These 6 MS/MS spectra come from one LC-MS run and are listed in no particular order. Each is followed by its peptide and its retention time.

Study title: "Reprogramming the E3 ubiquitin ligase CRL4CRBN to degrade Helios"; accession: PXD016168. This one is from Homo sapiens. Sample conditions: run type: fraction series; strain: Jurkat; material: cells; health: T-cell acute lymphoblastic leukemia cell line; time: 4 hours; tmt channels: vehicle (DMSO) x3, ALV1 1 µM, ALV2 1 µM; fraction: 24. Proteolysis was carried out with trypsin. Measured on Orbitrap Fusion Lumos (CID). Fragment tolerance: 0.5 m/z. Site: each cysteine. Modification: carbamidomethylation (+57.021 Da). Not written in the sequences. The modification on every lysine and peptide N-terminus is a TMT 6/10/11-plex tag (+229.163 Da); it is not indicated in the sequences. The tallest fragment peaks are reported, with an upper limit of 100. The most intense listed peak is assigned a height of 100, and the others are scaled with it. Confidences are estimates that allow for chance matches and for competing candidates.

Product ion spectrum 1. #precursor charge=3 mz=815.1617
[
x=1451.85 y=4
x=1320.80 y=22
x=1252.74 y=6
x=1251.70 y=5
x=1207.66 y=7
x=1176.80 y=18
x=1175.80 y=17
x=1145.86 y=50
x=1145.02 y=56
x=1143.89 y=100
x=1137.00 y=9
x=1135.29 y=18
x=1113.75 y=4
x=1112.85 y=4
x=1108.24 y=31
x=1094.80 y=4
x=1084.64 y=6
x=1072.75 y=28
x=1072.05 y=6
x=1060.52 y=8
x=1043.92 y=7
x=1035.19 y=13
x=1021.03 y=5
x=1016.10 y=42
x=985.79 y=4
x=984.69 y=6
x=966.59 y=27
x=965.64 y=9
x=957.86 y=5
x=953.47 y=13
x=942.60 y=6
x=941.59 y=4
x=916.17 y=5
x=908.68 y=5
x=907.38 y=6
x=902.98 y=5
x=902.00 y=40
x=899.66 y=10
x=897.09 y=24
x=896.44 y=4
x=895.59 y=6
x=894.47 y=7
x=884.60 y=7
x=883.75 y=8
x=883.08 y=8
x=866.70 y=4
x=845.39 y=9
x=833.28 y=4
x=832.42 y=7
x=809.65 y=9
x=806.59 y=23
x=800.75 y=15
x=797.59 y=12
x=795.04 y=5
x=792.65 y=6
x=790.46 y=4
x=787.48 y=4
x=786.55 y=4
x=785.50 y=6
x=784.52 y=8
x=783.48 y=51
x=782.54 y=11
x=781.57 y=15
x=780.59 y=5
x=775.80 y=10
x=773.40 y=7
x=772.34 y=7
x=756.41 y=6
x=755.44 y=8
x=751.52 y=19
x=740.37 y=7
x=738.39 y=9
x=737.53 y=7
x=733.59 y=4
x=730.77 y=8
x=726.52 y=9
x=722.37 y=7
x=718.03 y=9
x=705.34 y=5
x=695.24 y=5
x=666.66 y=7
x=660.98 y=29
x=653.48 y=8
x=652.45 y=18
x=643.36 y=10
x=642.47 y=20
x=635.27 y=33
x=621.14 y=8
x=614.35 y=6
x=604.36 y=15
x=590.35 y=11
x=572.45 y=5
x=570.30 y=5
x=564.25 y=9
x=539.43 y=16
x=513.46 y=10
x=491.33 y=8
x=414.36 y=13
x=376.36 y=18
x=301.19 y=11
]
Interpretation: ALVELQTQRPIALELYK - firm
Matched peaks: 301.19 b1, 376.36 y1, 414.36 b2, 513.46 b3, 539.43 y2, 635.27 b9^2, 642.47 b4, 643.36 b4 iso1, 652.45 y3, 653.48 y3 iso1, 666.66 y9^2, 730.77 y10^2, 737.53 b5-H2O, 755.44 b5, 775.80 b12^2, 781.57 y4, 845.39 y12^2, 883.75 b6, 902.00 y13^2, 953.47 b15^2, 965.64 y6, 984.69 b7, 985.79 b7 iso1, 1112.85 b8, 1175.80 y8
RT (min): 183.0

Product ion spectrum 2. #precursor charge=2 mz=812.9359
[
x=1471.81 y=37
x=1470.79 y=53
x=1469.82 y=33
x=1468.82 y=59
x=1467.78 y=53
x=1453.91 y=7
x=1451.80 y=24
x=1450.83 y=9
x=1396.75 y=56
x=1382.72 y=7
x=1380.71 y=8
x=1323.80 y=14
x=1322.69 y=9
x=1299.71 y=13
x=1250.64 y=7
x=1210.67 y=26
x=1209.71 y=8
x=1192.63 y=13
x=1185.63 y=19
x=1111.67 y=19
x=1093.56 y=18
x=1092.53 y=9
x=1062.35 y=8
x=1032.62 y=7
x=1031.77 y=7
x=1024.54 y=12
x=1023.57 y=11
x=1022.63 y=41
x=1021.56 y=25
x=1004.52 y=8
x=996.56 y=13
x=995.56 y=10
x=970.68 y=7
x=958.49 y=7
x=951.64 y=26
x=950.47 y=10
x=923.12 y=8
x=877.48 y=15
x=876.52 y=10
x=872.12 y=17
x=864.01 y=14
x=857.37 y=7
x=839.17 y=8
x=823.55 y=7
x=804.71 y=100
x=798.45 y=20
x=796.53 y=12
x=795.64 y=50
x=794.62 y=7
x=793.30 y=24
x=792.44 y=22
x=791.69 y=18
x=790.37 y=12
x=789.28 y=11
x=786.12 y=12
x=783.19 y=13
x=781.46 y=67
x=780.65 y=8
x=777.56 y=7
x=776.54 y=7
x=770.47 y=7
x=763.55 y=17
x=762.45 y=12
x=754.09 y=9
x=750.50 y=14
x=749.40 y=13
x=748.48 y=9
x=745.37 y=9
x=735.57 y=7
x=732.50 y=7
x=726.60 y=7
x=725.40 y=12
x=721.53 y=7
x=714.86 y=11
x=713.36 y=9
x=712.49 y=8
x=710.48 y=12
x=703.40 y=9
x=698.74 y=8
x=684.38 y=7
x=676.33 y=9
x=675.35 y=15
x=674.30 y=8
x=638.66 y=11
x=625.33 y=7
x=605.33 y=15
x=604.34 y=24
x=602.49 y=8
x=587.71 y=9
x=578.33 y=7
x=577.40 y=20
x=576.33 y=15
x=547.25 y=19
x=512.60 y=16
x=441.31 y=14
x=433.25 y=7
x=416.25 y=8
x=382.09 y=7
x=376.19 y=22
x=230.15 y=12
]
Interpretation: PNYASNFSVIGAR - firm
Matched peaks: 416.25 y4, 441.31 b2, 576.33 a3, 602.49 y6, 604.34 b3, 675.35 b4, 732.50 y7-NH3, 745.37 b5-NH3, 749.40 y7, 762.45 b5, 876.52 b6, 950.47 y9, 1004.52 y10-NH3, 1021.56 y10, 1092.53 b8-H2O, 1093.56 b8-NH3, 1192.63 b9-NH3, 1209.71 b9, 1322.69 b10, 1450.83 b12
RT (min): 101.1

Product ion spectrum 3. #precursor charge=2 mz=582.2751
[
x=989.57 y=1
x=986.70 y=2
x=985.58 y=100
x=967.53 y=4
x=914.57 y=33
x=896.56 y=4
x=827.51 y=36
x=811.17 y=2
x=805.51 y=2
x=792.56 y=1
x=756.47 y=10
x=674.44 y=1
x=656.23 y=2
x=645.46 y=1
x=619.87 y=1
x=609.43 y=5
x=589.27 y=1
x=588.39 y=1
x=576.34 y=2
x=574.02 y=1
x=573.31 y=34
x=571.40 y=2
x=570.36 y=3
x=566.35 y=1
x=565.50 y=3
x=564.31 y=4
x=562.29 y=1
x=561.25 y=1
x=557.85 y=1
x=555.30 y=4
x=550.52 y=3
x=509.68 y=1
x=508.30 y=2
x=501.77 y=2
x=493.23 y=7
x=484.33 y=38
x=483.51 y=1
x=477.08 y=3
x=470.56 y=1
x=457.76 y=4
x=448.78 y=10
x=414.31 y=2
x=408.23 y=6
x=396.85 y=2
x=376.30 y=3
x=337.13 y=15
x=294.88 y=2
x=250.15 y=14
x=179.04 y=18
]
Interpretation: FMTFASAC - firm
Matched peaks: 179.04 y1, 250.15 y2, 337.13 y3, 408.23 y4, 508.30 b2, 555.30 y5, 573.31 p-H2O^2, 609.43 b3, 656.23 y6, 756.47 b4, 827.51 b5, 896.56 b6-H2O, 914.57 b6, 967.53 b7-H2O, 985.58 b7, 986.70 b7 iso1
RT (min): 147.3

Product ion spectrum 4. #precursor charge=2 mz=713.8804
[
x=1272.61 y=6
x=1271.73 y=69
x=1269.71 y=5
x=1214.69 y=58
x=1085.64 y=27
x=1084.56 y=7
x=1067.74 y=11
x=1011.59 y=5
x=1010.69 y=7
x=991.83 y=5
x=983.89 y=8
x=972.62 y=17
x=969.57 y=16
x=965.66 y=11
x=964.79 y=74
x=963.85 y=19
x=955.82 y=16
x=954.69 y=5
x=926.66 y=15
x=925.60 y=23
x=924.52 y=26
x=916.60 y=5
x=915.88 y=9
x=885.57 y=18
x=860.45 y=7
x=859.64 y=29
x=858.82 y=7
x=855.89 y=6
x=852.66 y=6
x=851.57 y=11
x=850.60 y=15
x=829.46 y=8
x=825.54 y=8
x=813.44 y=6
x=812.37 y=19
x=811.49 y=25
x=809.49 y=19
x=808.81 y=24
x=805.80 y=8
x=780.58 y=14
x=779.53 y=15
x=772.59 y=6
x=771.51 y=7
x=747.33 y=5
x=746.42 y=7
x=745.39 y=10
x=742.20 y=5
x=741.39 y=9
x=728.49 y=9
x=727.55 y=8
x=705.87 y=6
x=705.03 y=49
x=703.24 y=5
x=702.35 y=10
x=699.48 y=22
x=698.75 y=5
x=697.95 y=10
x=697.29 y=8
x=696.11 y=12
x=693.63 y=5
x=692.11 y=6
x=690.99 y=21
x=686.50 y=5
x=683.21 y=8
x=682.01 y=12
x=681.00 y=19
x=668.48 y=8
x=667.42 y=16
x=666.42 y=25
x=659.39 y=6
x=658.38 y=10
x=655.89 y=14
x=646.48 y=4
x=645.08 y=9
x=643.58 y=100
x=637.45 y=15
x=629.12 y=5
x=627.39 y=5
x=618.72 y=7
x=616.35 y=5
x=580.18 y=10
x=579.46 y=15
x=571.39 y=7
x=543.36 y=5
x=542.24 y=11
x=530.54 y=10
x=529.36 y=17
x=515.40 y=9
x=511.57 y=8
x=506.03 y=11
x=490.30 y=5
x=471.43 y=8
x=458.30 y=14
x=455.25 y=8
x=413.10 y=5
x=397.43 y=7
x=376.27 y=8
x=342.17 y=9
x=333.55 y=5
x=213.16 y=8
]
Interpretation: LDLQWSLEGH - firm
Matched peaks: 213.16 y2, 342.17 y3, 455.25 y4, 458.30 b2, 542.24 y5, 571.39 b3, 699.48 b4, 705.03 p-H2O^2, 728.49 y6, 885.57 b5, 954.69 b6-H2O, 969.57 y8, 972.62 b6, 1067.74 b7-H2O, 1084.56 y9, 1085.64 b7, 1214.69 b8, 1271.73 b9, 1272.61 b9 iso1
RT (min): 152.2

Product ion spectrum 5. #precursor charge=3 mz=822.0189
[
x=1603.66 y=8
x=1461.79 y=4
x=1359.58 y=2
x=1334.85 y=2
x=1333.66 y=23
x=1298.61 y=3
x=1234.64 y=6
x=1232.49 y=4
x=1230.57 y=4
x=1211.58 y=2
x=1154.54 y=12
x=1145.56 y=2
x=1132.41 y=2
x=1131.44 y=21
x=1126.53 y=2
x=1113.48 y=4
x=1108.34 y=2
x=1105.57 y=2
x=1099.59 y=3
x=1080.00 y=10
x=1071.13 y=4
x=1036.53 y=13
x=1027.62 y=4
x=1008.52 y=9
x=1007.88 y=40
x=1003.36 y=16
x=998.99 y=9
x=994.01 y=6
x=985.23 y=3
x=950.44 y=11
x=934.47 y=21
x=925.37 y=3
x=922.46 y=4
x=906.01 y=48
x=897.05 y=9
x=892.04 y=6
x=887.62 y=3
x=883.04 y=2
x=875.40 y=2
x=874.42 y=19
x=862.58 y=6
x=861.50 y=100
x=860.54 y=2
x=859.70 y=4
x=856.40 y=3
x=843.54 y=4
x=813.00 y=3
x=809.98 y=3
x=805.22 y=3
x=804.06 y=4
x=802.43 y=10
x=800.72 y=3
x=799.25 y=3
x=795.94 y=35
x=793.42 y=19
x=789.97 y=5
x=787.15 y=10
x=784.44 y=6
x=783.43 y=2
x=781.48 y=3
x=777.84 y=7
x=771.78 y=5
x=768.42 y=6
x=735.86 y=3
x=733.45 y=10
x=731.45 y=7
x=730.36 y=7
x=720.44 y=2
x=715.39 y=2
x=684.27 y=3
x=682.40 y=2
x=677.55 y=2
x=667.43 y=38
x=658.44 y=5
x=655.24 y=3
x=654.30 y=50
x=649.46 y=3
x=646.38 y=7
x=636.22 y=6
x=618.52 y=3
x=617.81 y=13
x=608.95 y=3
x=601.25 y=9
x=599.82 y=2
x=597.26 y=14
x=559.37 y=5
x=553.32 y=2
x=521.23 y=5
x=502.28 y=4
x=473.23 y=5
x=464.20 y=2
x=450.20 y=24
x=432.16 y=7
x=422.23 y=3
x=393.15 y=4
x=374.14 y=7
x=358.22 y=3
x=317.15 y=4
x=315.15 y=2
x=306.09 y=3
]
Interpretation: QGSGSSQPM(+15.99)EVQEGYGFGSGDD - firm
Matched peaks: 306.09 y3, 358.22 b1, 393.15 y4, 432.16 y5-H2O, 450.20 y5, 502.28 b3, 559.37 b4, 597.26 y6, 617.81 b10^2, 646.38 b5, 654.30 y7, 655.24 y7 iso1, 667.43 b11^2, 715.39 b6-H2O, 731.45 b12^2, 733.45 b6, 787.15 b13-H2O^2, 793.42 y15-H2O^2, 795.94 b13^2, 843.54 b7-H2O, 856.40 y9-H2O, 861.50 b7, 862.58 b7 iso1, 874.42 y9, 875.40 y9 iso1, 897.05 b15-H2O^2, 906.01 b15^2, 934.47 b16^2, 998.99 b17-H2O^2, 1003.36 y10, 1007.88 b17^2, 1036.53 b18^2, 1080.00 b19^2, 1105.57 b9, 1113.48 y11-H2O, 1131.44 y11, 1132.41 y11 iso1, 1230.57 y12, 1234.64 b10, 1333.66 b11, 1334.85 b11 iso1, 1359.58 y13, 1461.79 b12, 1603.66 y15
RT (min): 62.0

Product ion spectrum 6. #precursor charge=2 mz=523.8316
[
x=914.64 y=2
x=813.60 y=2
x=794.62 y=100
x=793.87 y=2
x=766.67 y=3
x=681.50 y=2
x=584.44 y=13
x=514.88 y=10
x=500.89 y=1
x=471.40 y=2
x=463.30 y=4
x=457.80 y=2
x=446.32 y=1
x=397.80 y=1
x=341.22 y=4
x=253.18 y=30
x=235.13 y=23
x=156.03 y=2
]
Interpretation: LQIPIPH - firm
Matched peaks: 156.03 y1, 235.13 y2-H2O, 253.18 y2, 463.30 y4, 471.40 b2, 514.88 p-H2O^2, 584.44 b3, 681.50 b4, 766.67 a5, 794.62 b5
RT (min): 124.8